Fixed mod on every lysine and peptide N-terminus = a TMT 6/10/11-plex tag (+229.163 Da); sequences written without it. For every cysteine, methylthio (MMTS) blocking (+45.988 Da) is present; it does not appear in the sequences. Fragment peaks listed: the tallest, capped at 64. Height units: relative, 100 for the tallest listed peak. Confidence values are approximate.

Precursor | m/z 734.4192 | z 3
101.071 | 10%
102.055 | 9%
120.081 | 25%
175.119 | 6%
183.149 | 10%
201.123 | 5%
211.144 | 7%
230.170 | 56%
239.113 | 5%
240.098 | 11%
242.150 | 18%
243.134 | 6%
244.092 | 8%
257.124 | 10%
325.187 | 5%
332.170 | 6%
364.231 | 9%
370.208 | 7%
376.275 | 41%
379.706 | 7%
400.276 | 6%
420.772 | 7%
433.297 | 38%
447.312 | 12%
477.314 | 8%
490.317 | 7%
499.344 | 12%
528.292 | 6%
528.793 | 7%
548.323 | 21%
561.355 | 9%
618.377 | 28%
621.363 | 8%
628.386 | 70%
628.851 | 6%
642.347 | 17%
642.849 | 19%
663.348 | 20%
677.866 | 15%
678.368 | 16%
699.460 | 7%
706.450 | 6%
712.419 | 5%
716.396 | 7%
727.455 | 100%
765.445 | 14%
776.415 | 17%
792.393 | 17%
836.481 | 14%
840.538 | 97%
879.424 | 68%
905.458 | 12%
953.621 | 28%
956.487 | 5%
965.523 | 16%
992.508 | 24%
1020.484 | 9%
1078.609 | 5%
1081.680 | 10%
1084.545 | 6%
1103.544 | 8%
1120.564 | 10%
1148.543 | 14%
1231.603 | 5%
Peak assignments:
433.30  y2
548.32  y3
663.35  y4
792.39  y5
879.42  y6
992.51  y7
1120.56  y8
400.28  b2
499.34  b3
628.39  b4
727.46  b5
840.54  b6
953.62  b7
1081.68  b8
1103.54  y8-NH3
1231.60  y9-NH3
699.46  a5
201.12  internal LS
242.15  internal IQ
257.12  internal QQ
370.21  internal IQQ
101.07  imm. Q
102.06  imm. E
230.17  intact tag
Putative peptide: GLVEVIIQQLSEDDKG, 0.99
Intensity explained: 60%
Bond coverage: 13 of 15
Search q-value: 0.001
Observed mass: 2200.236 Da
Peptide ends: one end was not made by the enzyme

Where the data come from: Sample: Mus musculus. Sample conditions: strain: C57BL/6J; material: quadriceps muscle; extract: TiO2 phosphopeptide enrichment (acetyl-lysine flow-through); sex: female; mixed groups: young, aged, aged + Corylin, pooled reference. The digest was prepared with trypsin. The instrument used was Orbitrap Fusion Lumos.